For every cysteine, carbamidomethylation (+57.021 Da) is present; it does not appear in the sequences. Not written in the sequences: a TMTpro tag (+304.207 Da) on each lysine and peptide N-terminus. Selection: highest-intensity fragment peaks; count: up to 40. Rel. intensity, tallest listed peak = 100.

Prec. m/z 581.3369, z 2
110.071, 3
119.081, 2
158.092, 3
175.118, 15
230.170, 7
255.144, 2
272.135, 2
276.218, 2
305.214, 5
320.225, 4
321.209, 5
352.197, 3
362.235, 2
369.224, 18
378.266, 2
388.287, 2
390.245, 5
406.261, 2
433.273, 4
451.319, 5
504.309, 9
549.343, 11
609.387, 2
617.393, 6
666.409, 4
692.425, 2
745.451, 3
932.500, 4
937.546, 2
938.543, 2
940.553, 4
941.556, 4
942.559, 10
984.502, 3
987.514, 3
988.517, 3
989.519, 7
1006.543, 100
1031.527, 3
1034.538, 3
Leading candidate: GAALQQNR
P(correct): 99%
Molecular formula: C42[13C]7H85N15[15N]2O15 | Calculated monoisotopic mass: 1160.6587 Da | Matched intensity: 17% | Bonds covered: 6 of 7 | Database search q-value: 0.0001 | Measured neutral mass: 1160.659 Da | Residues whose order the peaks leave open: Q6-N7
Fragment assignments:
mz,ion
158.092,y1-NH3
175.118,y1
272.135,y2-NH3
305.214,whole tag
362.235,b1
433.273,b2
504.309,b3
617.393,b4
745.451,b5

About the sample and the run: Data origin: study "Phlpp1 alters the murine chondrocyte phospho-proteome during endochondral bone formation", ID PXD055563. Organism of origin: Mus musculus. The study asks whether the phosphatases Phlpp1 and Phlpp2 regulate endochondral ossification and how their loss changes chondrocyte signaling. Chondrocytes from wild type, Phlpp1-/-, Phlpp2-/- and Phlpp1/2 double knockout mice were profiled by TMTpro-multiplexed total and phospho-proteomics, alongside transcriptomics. Recorded for this sample: material: chondrocytes; extract: total protein (unenriched); fraction: 11. The digestion used trypsin. The measurements were made on Orbitrap Fusion Lumos.